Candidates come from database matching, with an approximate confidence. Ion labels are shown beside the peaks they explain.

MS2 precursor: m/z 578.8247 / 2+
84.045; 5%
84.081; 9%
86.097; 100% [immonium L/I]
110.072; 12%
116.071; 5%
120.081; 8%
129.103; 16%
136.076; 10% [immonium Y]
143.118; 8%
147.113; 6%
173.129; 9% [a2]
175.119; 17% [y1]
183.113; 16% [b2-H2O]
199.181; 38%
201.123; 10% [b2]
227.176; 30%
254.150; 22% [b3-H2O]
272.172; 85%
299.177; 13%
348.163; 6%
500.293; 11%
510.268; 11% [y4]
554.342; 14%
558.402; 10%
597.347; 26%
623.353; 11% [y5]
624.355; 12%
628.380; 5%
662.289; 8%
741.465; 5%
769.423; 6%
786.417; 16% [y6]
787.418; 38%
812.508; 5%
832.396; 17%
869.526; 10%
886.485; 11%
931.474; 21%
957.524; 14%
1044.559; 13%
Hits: {"LSAVYIAYTR": "50%", "LSAVYLAYTR": "50%"}
Leucine and isoleucine cannot be told apart here.

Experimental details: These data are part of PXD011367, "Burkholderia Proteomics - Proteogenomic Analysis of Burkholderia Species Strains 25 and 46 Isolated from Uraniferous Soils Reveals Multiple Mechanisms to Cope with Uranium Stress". The sample analysed here came from Burkholderia sp. H5.7(2011). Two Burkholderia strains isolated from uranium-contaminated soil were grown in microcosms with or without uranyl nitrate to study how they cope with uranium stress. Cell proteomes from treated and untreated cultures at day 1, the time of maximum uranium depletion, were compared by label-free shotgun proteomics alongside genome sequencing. Experimental condition: strain: SRS-46; genome: SAMN08567954; material: cells; treatment: untreated (no uranium); dose: 0 µM uranium; time: 1 day; medium: 4 M medium with 0.04% yeast extract. The proteins underwent trypsin digestion. The data come from Q Exactive.